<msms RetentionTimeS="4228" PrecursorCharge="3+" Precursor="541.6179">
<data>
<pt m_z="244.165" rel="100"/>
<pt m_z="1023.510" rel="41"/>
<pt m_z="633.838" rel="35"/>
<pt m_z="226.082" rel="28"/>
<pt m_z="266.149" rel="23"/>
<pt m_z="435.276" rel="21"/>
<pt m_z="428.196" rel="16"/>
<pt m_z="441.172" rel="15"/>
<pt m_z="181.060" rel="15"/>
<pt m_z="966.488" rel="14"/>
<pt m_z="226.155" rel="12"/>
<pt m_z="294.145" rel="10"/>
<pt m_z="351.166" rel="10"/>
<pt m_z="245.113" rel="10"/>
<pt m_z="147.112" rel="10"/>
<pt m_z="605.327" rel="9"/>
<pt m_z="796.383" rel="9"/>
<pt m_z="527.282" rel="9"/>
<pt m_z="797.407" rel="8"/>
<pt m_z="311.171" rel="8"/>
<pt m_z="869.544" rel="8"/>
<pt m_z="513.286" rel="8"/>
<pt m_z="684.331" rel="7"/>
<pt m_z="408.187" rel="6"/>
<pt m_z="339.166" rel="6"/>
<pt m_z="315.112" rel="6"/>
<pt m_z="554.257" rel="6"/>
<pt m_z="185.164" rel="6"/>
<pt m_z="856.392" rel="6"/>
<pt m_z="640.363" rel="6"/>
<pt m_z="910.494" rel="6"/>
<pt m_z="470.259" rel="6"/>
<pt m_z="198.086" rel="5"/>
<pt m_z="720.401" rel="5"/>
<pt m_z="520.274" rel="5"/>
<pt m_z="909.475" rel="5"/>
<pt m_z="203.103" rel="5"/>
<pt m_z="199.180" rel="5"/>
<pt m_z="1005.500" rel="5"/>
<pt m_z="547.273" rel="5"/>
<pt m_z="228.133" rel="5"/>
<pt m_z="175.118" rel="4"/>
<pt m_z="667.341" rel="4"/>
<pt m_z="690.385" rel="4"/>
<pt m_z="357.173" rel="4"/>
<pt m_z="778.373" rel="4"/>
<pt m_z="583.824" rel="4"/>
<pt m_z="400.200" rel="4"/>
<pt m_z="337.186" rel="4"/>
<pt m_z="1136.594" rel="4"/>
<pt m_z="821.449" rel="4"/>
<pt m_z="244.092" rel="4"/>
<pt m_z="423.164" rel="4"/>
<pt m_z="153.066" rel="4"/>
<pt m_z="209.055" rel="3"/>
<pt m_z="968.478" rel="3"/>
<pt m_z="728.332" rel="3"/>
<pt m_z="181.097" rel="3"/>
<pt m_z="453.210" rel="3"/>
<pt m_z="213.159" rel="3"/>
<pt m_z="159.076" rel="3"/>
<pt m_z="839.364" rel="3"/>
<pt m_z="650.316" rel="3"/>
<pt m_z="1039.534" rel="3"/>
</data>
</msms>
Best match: E(cam)GLGGLELLHTSDPK
Estimated confidence: 35%
Close rivals: (cam)-EGLGGLELLHTSDPK - 35%; anything else - 30%
Same sequence; the site is what is uncertain.
Peak identities for the first candidate:
| m/z | ion |
|---|---|
| 147.11 | y(1) |
| 159.08 | a(1) |
| 226.08 | b(2)-H2O |
| 226.16 | y(2)-H2O |
| 228.13 | int(GLG) |
| 244.09 | b(2) |
| 244.17 | y(2) |
| 339.17 | b(3)-H2O |
| 357.17 | b(3) |
| 441.17 | int(HTSD) |
| 453.21 | b(5)-H2O |
| 520.27 | y(9)^2 |
| 547.27 | y(5) |
| 605.33 | y(11)^2 |
| 633.84 | y(12)^2 |
| 684.33 | y(6) |
| 690.39 | y(13)^2 |
| 797.41 | y(7) |
| 910.49 | y(8) |
| 1039.53 | y(9) |

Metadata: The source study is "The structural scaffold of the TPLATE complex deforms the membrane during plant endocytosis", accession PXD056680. Species of origin: Arabidopsis thaliana. The study determines the structure and flexibility of the plant TPLATE endocytic complex by integrative structural approaches including crosslinking mass spectrometry. Digest: trypsin.